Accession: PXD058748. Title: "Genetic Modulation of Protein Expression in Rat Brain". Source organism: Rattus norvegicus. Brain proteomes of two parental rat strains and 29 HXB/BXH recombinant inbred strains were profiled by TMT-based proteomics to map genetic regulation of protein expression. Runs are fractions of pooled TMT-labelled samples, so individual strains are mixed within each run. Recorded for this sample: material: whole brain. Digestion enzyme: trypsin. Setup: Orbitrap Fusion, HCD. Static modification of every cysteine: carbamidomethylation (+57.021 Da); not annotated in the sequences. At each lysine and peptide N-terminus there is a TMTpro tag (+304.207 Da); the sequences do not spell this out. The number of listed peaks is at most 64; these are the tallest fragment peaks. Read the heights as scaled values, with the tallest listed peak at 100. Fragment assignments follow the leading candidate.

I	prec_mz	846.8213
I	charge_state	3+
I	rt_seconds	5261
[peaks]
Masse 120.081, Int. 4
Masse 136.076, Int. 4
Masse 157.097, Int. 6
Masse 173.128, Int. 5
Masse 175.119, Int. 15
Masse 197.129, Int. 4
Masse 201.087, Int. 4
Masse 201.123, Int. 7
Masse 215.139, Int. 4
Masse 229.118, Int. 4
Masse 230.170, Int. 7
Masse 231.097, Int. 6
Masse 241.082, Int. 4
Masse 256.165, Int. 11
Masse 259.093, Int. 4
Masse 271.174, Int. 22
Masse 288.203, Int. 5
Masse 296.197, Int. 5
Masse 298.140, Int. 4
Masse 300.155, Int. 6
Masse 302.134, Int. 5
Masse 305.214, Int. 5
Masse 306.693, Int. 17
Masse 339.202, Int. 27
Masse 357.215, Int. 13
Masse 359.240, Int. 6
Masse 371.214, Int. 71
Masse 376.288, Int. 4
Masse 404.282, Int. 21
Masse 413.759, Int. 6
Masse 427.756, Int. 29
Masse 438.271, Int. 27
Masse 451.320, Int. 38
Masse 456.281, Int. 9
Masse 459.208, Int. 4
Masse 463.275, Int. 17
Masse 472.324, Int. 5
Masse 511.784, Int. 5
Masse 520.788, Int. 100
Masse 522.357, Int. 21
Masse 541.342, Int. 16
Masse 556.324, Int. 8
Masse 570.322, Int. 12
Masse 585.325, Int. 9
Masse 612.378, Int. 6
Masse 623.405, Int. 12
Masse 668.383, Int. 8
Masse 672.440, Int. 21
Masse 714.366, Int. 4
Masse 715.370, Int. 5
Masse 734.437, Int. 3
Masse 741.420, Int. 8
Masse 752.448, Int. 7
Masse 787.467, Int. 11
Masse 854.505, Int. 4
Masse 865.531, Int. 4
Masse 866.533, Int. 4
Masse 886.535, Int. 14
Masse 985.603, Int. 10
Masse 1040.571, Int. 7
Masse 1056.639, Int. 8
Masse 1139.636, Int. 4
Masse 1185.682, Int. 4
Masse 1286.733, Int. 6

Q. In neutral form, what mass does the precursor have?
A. The neutral mass is 2537.442 Da, from (m/z − 1.00728) × 3.

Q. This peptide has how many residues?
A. It has 21 residues.

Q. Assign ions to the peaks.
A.
175.119 → y1
288.203 → y2
359.240 → y3
472.324 → y4
672.440 → y6
787.467 → y7
886.535 → y8
985.603 → y9
1056.639 → y10
1185.682 → y11
1286.733 → y12
404.282 → b1
541.342 → b2
271.174 → b2 2+
612.378 → b3
306.693 → b3 2+
741.420 → b4
371.214 → b4 2+
854.505 → b5
427.756 → b5 2+
463.275 → b6 2+
1040.571 → b7
520.788 → b7 2+
1139.636 → b8
570.322 → b8 2+
511.784 → b7-H2O 2+
668.383 → b10-H2O 2+
376.288 → a1
173.128 → int. SI-CO
197.129 → int. LT-H2O
201.087 → int. AE
201.123 → int. SI
215.139 → int. LT
231.097 → int. TE
300.155 → int. LAD
302.134 → int. TEA
305.214 → whole tag

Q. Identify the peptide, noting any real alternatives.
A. VHAELADVLTEAVVDSILAIR
Posterior probability: 99%

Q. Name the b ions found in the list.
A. b1, b2, b3, b4, b5, b6, b7 and b8.

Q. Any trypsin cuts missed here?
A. None.

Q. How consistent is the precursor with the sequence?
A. Compared with the calculated m/z (846.8203), the error amounts to +1.2 ppm.

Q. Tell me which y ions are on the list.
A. y1, y2, y3, y4, y6, y7, y8, y9, y10, y11 and y12.